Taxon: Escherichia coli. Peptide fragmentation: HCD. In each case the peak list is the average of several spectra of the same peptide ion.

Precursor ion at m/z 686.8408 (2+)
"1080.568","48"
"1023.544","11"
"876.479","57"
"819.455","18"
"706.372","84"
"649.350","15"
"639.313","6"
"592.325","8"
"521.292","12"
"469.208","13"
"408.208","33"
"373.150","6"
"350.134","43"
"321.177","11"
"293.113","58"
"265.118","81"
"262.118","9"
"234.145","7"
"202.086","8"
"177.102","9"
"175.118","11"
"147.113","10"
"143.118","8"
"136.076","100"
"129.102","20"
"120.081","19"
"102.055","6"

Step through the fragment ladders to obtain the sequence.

Neutral precursor mass: 1371.667 Da, from m/z 686.8408 at charge 2+.

y series, C-terminal end first, starting from the mass of water plus a proton (19.018):
y1 147.113: +128.095 = K
y2 234.145: +87.032 = S
y3 321.177: +87.032 = S
y4 408.208: +87.031 = S
y5 521.292: +113.084 = L/I
y6 592.325: +71.033 = A
y7 649.350: +57.025 = G
y8 706.372: +57.022 = G
y9 819.455: +113.083 = L/I
y10 876.479: +57.024 = G
y11 1023.544: +147.065 = F
y12 1080.568: +57.024 = G
From the final y ion to the whole peptide (MH+): 292.11 = maybe E + Y; order not shown

b ladder (N-terminus first), start = proton (1.007):
b2 293.113: +292.106 = maybe E + Y; order not shown
b3 350.134: +57.021 = G

Result: <gap 292.106>GFGLGGALSSSK, incomplete where a mass is shown. Read L as L or I.

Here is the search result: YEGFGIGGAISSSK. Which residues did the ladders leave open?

Gap 292.106 -> YE (292.106)
The peptide's calculated mass is 1371.667 Da.

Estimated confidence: 99%
Fragment matches: 136.076 = Imm-Y | 706.372 = y8 | 265.118 = a2 | 293.113 = b2 | 876.479 = y10 | 1080.568 = y12 | 350.134 = b3 | 408.208 = y4 | 129.102 = y1-H2O | 120.081 = Imm-F | 819.455 = y9 | 649.350 = y7 | 521.292 = y5 | 321.177 = y3 | 1023.544 = y11 | 147.113 = y1 | 262.118 = int GFG | 592.325 = y6 | 234.145 = y2 | 102.055 = Imm-E